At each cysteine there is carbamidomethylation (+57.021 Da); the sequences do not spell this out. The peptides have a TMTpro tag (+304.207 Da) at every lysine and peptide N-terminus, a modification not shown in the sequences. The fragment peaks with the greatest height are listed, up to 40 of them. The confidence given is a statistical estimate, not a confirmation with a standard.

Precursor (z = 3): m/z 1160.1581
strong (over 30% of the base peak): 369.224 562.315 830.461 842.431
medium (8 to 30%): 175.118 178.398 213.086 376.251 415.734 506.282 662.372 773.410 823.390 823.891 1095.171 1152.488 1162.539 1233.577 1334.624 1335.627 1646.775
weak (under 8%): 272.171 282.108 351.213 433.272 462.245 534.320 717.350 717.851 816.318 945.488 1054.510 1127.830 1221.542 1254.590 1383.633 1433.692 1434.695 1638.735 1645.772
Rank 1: AGEPNS(+79.97)PDAEEANS(+79.97)PDVTAGCDPAGVHPPR
Conf.: 99%
Close rivals: none
PTMs: phosphorylation on S6 and phosphorylation on S14
Chemical formula: C131[13C]7H215N39[15N]2O58P2S
Monoisotopic mass: 3477.4506 Da
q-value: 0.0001
Precursor neutral mass: 3477.452 Da
Labelled peaks:
m/z 175.118: y1+
m/z 213.086: internal PD
m/z 272.171: y2+
m/z 351.213: y3-H2O+
m/z 369.224: y3+
m/z 376.251: b1+
m/z 415.734: y8++
m/z 433.272: b2+
m/z 462.245: internal PAGVH
m/z 506.282: y4+
m/z 534.320: a3+
m/z 562.315: b3+
m/z 662.372: y6+
m/z 717.350: y14++
m/z 717.851: y14++ isotope
m/z 773.410: b5+
m/z 823.390: y16++
m/z 823.891: y16++ isotope
m/z 830.461: y8+
m/z 842.431: b6-H3PO4+
m/z 945.488: y9+
m/z 1054.510: b8-H3PO4+
m/z 1152.488: b8+
m/z 1162.539: y11+
m/z 1233.577: y12+
m/z 1254.590: b10-H3PO4+
m/z 1334.624: y13+
m/z 1335.627: y13+ isotope
m/z 1383.633: b11-H3PO4+
m/z 1433.692: y14+
m/z 1434.695: y14+ isotope
m/z 1645.772: y16+
m/z 1646.775: y16+ isotope

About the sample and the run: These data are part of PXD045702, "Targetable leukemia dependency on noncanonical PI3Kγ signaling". Taxon: Homo sapiens. Conditions of this sample: extract: phosphopeptide enrichment (Fe-NTA). Peptides were produced with trypsin as the protease. The peptide ions were fragmented by HCD; the mass spectrometer was Orbitrap Fusion Lumos.